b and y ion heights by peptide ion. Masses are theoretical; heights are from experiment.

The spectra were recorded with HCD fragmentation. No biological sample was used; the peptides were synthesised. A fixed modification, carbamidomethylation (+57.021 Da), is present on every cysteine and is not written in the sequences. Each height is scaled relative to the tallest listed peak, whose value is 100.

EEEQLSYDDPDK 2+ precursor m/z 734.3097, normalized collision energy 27
    Peak: 147.113 / 3 [y1+]
    Peak: 259.092 / 14 [b2+]
    Peak: 262.140 / 2 [y2+]
    Peak: 359.193 / 38 [y3+]
    Peak: 388.135 / 5 [b3+]
    Peak: 420.175 / 1 [y7++]
    Peak: 474.219 / 13 [y4+]
    Peak: 516.194 / 6 [b4+]
    Peak: 540.746 / 1 [y9++]
    Peak: 589.246 / 18 [y5+]
    Peak: 605.267 / 1 [y10++]
    Peak: 629.278 / 7 [b5+]
    Peak: 716.310 / 6 [b6+]
    Peak: 752.310 / 30 [y6+]
    Peak: 839.342 / 100 [y7+]
    Peak: 952.426 / 46 [y8+]
    Peak: 1080.484 / 12 [y9+]
    Peak: 1209.527 / 15 [y10+]

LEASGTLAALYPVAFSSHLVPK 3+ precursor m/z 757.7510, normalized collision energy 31
    Peak: 147.113 / 16 [y1+]
    Peak: 243.134 / 82 [b2+]
    Peak: 244.166 / 63 [y2+]
    Peak: 314.171 / 26 [b3+]
    Peak: 401.203 / 9 [b4+]
    Peak: 493.277 / 10 [y9++]
    Peak: 591.338 / 48 [y11++]
    Peak: 672.356 / 41 [b7+]
    Peak: 672.869 / 29 [y12++]
    Peak: 743.393 / 15 [b8+]
    Peak: 764.930 / 18 [y14++]
    Peak: 767.441 / 14 [y7+]
    Peak: 800.448 / 13 [y15++]
    Peak: 814.430 / 14 [b9+]
    Peak: 914.509 / 18 [y8+]
    Peak: 927.515 / 15 [b10+]
    Peak: 985.547 / 25 [y9+]
    Peak: 1084.615 / 10 [y10+]
    Peak: 1181.668 / 100 [y11+]
    Peak: 1187.631 / 10 [b12+]
    Peak: 1344.731 / 28 [y12+]
    Peak: 1457.815 / 12 [y13+]
    Peak: 1528.852 / 7 [y14+]

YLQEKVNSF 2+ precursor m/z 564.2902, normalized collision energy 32
    Peak: 166.086 / 54 [y1+]
    Peak: 253.118 / 43 [y2+]
    Peak: 277.155 / 60 [b2+]
    Peak: 367.161 / 7 [y3+]
    Peak: 405.213 / 18 [b3+]
    Peak: 426.217 / 7 [y7++]
    Peak: 466.230 / 2 [y4+]
    Peak: 482.759 / 4 [y8++]
    Peak: 534.256 / 11 [b4+]
    Peak: 594.325 / 43 [y5+]
    Peak: 662.351 / 5 [b5+]
    Peak: 723.367 / 58 [y6+]
    Peak: 761.419 / 17 [b6+]
    Peak: 851.426 / 100 [y7+]
    Peak: 875.462 / 14 [b7+]
    Peak: 962.494 / 6 [b8+]
    Peak: 964.510 / 27 [y8+]

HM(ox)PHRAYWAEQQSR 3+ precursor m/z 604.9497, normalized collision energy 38
    Peak: 175.119 / 9 [y1+]
    Peak: 262.151 / 3 [y2+]
    Peak: 285.102 / 14 [b2+]
    Peak: 518.268 / 9 [y4+]
    Peak: 647.311 / 7 [y5+]
    Peak: 647.818 / 8 [y10++]
    Peak: 716.347 / 4 [y11++]
    Peak: 718.348 / 11 [y6+]
    Peak: 764.874 / 100 [y12++]
    Peak: 838.392 / 7 [y13++]
    Peak: 904.427 / 8 [y7+]
    Peak: 1067.490 / 5 [y8+]
    Peak: 1138.528 / 9 [y9+]

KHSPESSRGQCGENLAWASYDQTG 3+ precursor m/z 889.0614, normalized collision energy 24
    Peak: 177.087 / 19 [y2+]
    Peak: 266.161 / 5 [b2+]
    Peak: 305.146 / 8 [y3+]
    Peak: 353.193 / 5 [b3+]
    Peak: 420.173 / 9 [y4+]
    Peak: 583.236 / 5 [y5+]
    Peak: 627.786 / 5 [b11++]
    Peak: 670.268 / 10 [y6+]
    Peak: 720.818 / 8 [b13++]
    Peak: 741.305 / 11 [y7+]
    Peak: 777.839 / 13 [b14++]
    Peak: 834.381 / 36 [b15++]
    Peak: 869.900 / 100 [b16++]
    Peak: 927.384 / 10 [y8+]
    Peak: 962.940 / 82 [b17++]
    Peak: 998.458 / 75 [b18++]
    Peak: 1041.974 / 38 [b19++]
    Peak: 1123.506 / 31 [b20++]
    Peak: 1156.995 / 5 [y21++]
    Peak: 1181.019 / 46 [b21++]
    Peak: 1245.049 / 30 [b22++]

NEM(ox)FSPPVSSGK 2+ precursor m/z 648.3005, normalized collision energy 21
    Peak: 147.113 / 1 [y1+]
    Peak: 204.134 / 5 [y2+]
    Peak: 244.093 / 23 [b2+]
    Peak: 291.166 / 7 [y3+]
    Peak: 378.198 / 21 [y4+]
    Peak: 391.128 / 35 [b3+]
    Peak: 477.267 / 1 [y5+]
    Peak: 526.758 / 38 [y10++]
    Peak: 538.197 / 20 [b4+]
    Peak: 574.320 / 6 [y6+]
    Peak: 591.279 / 11 [y11++]
    Peak: 625.229 / 41 [b5+]
    Peak: 671.372 / 100 [y7+]
    Peak: 722.281 / 1 [b6+]
    Peak: 758.404 / 57 [y8+]
    Peak: 905.473 / 53 [y9+]
    Peak: 918.403 / 10 [b8+]
    Peak: 1005.435 / 3 [b9+]
    Peak: 1052.508 / 30 [y10+]
    Peak: 1092.467 / 3 [b10+]
    Peak: 1149.488 / 1 [b11+]

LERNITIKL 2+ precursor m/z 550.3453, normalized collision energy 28
    Peak: 132.102 / 2 [y1+]
    Peak: 243.134 / 1 [b2+]
    Peak: 260.197 / 39 [y2+]
    Peak: 313.685 / 1 [b5++]
    Peak: 364.208 / 5 [b6++]
    Peak: 373.281 / 4 [y3+]
    Peak: 399.235 / 1 [b3+]
    Peak: 420.751 / 1 [b7++]
    Peak: 429.282 / 3 [y7++]
    Peak: 474.329 / 2 [y4+]
    Peak: 484.798 / 6 [b8++]
    Peak: 493.803 / 28 [y8++]
    Peak: 513.278 / 2 [b4+]
    Peak: 626.362 / 8 [b5+]
    Peak: 701.456 / 1 [y6+]
    Peak: 727.410 / 31 [b6+]
    Peak: 840.494 / 100 [b7+]
    Peak: 968.589 / 4 [b8+]
    Peak: 986.599 / 1 [y8+]

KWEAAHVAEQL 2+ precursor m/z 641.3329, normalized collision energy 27
    Peak: 132.102 / 7 [y1+]
    Peak: 260.160 / 17 [y2+]
    Peak: 362.182 / 8 [b6++]
    Peak: 411.716 / 9 [b7++]
    Peak: 444.224 / 5 [b3+]
    Peak: 447.235 / 6 [b8++]
    Peak: 460.240 / 6 [y4+]
    Peak: 511.756 / 33 [b9++]
    Peak: 575.786 / 100 [b10++]
    Peak: 586.298 / 8 [b5+]
    Peak: 696.367 / 12 [y6+]
    Peak: 723.357 / 14 [b6+]
    Peak: 822.426 / 22 [b7+]
    Peak: 838.442 / 6 [y8+]
    Peak: 893.463 / 21 [b8+]
    Peak: 967.484 / 21 [y9+]
    Peak: 1022.505 / 37 [b9+]
    Peak: 1153.564 / 20 [y10+]

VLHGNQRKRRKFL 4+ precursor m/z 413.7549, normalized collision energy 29
    Peak: 132.102 / 1 [y1+]
    Peak: 213.160 / 2 [b2+]
    Peak: 350.219 / 1 [b3+]
    Peak: 434.934 / 11 [y10+++]
    Peak: 480.620 / 100 [y11+++]
    Peak: 518.315 / 45 [y12+++]
    Peak: 623.374 / 1 [b10++]
    Peak: 623.386 / 1 [y9++]
    Peak: 651.897 / 6 [y10++]
    Peak: 720.426 / 1 [y11++]

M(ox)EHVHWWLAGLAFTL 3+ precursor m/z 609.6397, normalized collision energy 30
    Peak: 132.102 / 20 [y1+]
    Peak: 233.150 / 35 [y2+]
    Peak: 277.085 / 1 [b2+]
    Peak: 325.639 / 1 [b5++]
    Peak: 380.218 / 2 [y3+]
    Peak: 414.144 / 1 [b3+]
    Peak: 418.679 / 4 [b6++]
    Peak: 511.719 / 19 [b7++]
    Peak: 513.213 / 2 [b4+]
    Peak: 568.261 / 22 [b8++]
    Peak: 603.779 / 19 [b9++]
    Peak: 632.290 / 100 [b10++]
    Peak: 650.271 / 8 [b5+]
    Peak: 688.832 / 25 [b11++]
    Peak: 724.351 / 22 [b12++]
    Peak: 797.885 / 1 [b13++]
    Peak: 836.351 / 6 [b6+]
    Peak: 1022.430 / 4 [b7+]
    Peak: 1135.514 / 4 [b8+]
    Peak: 1206.551 / 2 [b9+]
    Peak: 1263.573 / 5 [b10+]
    Peak: 1376.657 / 1 [b11+]
    Peak: 1447.694 / 2 [b12+]

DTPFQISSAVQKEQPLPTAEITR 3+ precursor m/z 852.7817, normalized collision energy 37
    Peak: 175.119 / 16 [y1+]
    Peak: 217.082 / 8 [b2+]
    Peak: 276.167 / 7 [y2+]
    Peak: 314.135 / 4 [b3+]
    Peak: 389.251 / 14 [y3+]
    Peak: 394.219 / 13 [y7++]
    Peak: 450.761 / 1 [y8++]
    Peak: 461.203 / 5 [b4+]
    Peak: 499.287 / 1 [y9++]
    Peak: 518.293 / 7 [y4+]
    Peak: 563.317 / 1 [y10++]
    Peak: 690.378 / 10 [y6+]
    Peak: 691.886 / 4 [y12++]
    Peak: 702.346 / 3 [b6+]
    Peak: 755.915 / 2 [y13++]
    Peak: 787.431 / 97 [y7+]
    Peak: 805.449 / 2 [y14++]
    Peak: 884.484 / 2 [y16++]
    Peak: 900.515 / 9 [y8+]
    Peak: 928.000 / 5 [y17++]
    Peak: 984.542 / 3 [y18++]
    Peak: 997.568 / 100 [y9+]
    Peak: 1048.571 / 1 [y19++]
    Peak: 1122.105 / 2 [y20++]
    Peak: 1125.626 / 18 [y10+]
    Peak: 1170.632 / 1 [y21++]
    Peak: 1254.669 / 27 [y11+]
    Peak: 1382.764 / 15 [y12+]
    Peak: 1431.711 / 1 [b13+]
    Peak: 1510.822 / 8 [y13+]
    Peak: 1609.891 / 2 [y14+]
    Peak: 1680.928 / 1 [y15+]
    Peak: 1767.960 / 1 [y16+]
    Peak: 1854.992 / 1 [y17+]

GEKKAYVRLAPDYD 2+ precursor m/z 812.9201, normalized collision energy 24
    Peak: 297.108 / 8 [y2+]
    Peak: 315.166 / 11 [b3+]
    Peak: 443.261 / 24 [b4+]
    Peak: 509.188 / 94 [y4+]
    Peak: 514.298 / 22 [b5+]
    Peak: 558.830 / 11 [b10++]
    Peak: 580.225 / 11 [y5+]
    Peak: 607.356 / 7 [b11++]
    Peak: 655.841 / 27 [y11++]
    Peak: 664.870 / 100 [b12++]
    Peak: 677.362 / 12 [b6+]
    Peak: 719.888 / 92 [y12++]
    Peak: 746.401 / 76 [b13++]
    Peak: 776.430 / 11 [b7+]
    Peak: 849.410 / 15 [y7+]
    Peak: 932.531 / 5 [b8+]
    Peak: 948.479 / 15 [y8+]
    Peak: 1045.615 / 5 [b9+]
    Peak: 1111.542 / 36 [y9+]
    Peak: 1116.652 / 85 [b10+]
    Peak: 1182.579 / 76 [y10+]
    Peak: 1310.674 / 30 [y11+]

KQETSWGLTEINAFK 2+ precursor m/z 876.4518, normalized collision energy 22
    Peak: 147.113 / 12 [y1+]
    Peak: 257.161 / 12 [b2+]
    Peak: 294.181 / 37 [y2+]
    Peak: 365.218 / 9 [y3+]
    Peak: 386.203 / 25 [b3+]
    Peak: 479.261 / 26 [y4+]
    Peak: 487.251 / 13 [b4+]
    Peak: 574.283 / 13 [b5+]
    Peak: 592.345 / 9 [y5+]
    Peak: 721.388 / 25 [y6+]
    Peak: 760.362 / 44 [b6+]
    Peak: 803.399 / 57 [b14++]
    Peak: 812.404 / 100 [y14++]
    Peak: 822.436 / 44 [y7+]
    Peak: 930.468 / 33 [b8+]
    Peak: 935.520 / 11 [y8+]
    Peak: 992.541 / 77 [y9+]
    Peak: 1031.516 / 11 [b9+]
    Peak: 1160.558 / 10 [b10+]
    Peak: 1178.620 / 25 [y10+]
    Peak: 1265.652 / 31 [y11+]
    Peak: 1273.642 / 22 [b11+]
    Peak: 1366.700 / 11 [y12+]
    Peak: 1458.722 / 11 [b13+]
    Peak: 1495.743 / 34 [y13+]
    Peak: 1623.801 / 8 [y14+]

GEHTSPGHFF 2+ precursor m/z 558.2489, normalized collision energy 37
    Peak: 166.086 / 83 [y1+]
    Peak: 187.071 / 8 [b2+]
    Peak: 313.155 / 50 [y2+]
    Peak: 324.130 / 64 [b3+]
    Peak: 402.175 / 51 [b8++]
    Peak: 425.178 / 33 [b4+]
    Peak: 450.214 / 35 [y3+]
    Peak: 507.235 / 10 [y4+]
    Peak: 512.210 / 42 [b5+]
    Peak: 604.288 / 51 [y5+]
    Peak: 609.263 / 9 [b6+]
    Peak: 666.284 / 100 [b7+]
    Peak: 691.320 / 27 [y6+]
    Peak: 792.367 / 13 [y7+]
    Peak: 803.343 / 23 [b8+]